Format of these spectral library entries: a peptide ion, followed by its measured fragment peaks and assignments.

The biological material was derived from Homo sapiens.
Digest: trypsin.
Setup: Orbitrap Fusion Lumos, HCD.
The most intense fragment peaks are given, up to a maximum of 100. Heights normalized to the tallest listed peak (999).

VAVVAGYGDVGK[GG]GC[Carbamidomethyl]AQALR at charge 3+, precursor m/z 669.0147
171.112 549 b2
171.149 173 internal-VV-CO
175.118 202 y1
178.205 270
178.225 416
183.074 38
193.096 58 internal-GY-CO
199.144 114 internal-VV
219.112 72
221.091 38 internal-GY
225.160 217
227.177 35
235.350 43
247.536 39
267.114 55
270.181 641 b3
288.201 53 y2
299.174 48
320.161 57
336.120 86 internal-YGD
341.218 264 internal-AVVA
348.157 73
359.240 154 y3
363.201 68
369.250 112 b4
389.251 70
393.142 97 internal-GYGD
399.233 62 internal-VGK[GG]
417.178 54
435.189 64 internal-YGDV
440.290 46 b5
446.169 55
464.172 51
487.299 110 y4
499.895 40
509.269 89 y8²⁺
535.254 51
537.779 150 y9²⁺
545.232 65
558.339 170 y5
563.248 73
571.284 53
587.310 82 y10²⁺
619.287 47
631.378 69
634.323 44
662.326 64
673.336 250 y12²⁺
702.420 52
704.061 51
718.365 173 y6
722.401 47
726.359 70
726.861 71
754.866 217 y13²⁺
755.379 84
761.882 61
773.447 123
775.389 901 y7
783.379 507 y14²⁺
791.375 67
809.894 52 y15-H2O²⁺
810.384 70 y15-NH3²⁺
811.412 111
818.899 804 y15²⁺
859.923 48 y16-NH3²⁺
862.401 138
868.433 344 y16²⁺
902.494 99
917.962 110 y17²⁺
953.482 53 y18²⁺
961.482 56
989.527 182
990.517 57
1017.522 197 y8
1037.584 155
1074.547 999 y9
1136.575 58
1173.615 223 y10
1288.653 108 y11
1345.670 236 y12
1509.751 50
1636.799 50 y15
Posterior probability: 0.99